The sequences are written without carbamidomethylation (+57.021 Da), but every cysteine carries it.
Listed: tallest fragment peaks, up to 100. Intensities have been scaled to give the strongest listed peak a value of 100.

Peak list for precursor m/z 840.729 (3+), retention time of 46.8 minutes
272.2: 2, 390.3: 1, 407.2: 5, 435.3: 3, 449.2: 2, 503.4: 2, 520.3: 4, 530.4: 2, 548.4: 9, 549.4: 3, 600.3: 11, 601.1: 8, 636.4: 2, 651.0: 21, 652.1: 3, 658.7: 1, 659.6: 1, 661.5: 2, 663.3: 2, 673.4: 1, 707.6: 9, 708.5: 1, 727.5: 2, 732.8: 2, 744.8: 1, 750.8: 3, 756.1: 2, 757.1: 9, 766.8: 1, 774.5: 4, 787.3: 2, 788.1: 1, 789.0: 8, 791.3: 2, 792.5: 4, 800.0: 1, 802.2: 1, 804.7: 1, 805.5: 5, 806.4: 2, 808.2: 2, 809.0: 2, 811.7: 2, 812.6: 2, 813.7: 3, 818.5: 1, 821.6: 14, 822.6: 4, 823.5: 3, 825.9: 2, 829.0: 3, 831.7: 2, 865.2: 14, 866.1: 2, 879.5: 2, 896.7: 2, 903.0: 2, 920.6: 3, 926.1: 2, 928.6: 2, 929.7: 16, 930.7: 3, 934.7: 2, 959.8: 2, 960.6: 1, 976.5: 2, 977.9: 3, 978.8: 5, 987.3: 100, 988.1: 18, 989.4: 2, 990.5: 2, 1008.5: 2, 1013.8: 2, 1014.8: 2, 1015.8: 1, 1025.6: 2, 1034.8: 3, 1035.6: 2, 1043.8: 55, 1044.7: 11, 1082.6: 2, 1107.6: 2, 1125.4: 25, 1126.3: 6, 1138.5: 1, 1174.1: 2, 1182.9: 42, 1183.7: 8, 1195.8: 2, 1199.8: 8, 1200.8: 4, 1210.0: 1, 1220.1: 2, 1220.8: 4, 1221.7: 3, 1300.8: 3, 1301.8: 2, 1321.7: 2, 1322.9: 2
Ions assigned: 435.3 (b4); 548.4 (b5); 549.4 (b5 isotope); 600.3 (y10 2+); 651.0 (y11 2+); 663.3 (b6); 707.6 (y12 2+); 757.1 (y13 2+); 774.5 (b7-H2O); 792.5 (b7); 821.6 (y14 2+); 865.2 (y15 2+); 929.7 (y16 2+); 987.3 (y17 2+); 1043.8 (y18 2+); 1107.6 (b10); 1125.4 (y19 2+); 1182.9 (y20 2+); 1199.8 (y10); 1200.8 (y10 isotope); 1220.8 (b11); 1221.7 (b11 isotope); 1300.8 (y11); 1301.8 (y11 isotope)
Peptide matches: {"GVDYIDESEVLTPADEEFHLNK": "99%"}
Modified residues: none; Chemical formula: C111H166N26O41; Bond coverage: 11 of 21; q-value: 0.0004; From protein: Pyridoxal 5'-phosphate synthase subunit PdxS (pdxS, P37527); Location: 97-118; Protein's organism: Bacillus subtilis; Order not shown by the fragments: G1-V2, P13-K22

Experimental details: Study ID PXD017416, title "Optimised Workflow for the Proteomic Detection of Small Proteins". The sample material stems from Bacillus subtilis subsp. subtilis str. 168. Sample details: strain: 168 trp+; material: cells (intracellular proteins); extract: Lys-C digest; method: LTQ Orbitrap Elite, CID. The method of fragmentation was CID. The fragment scans are low resolution (about ±0.5 m/z).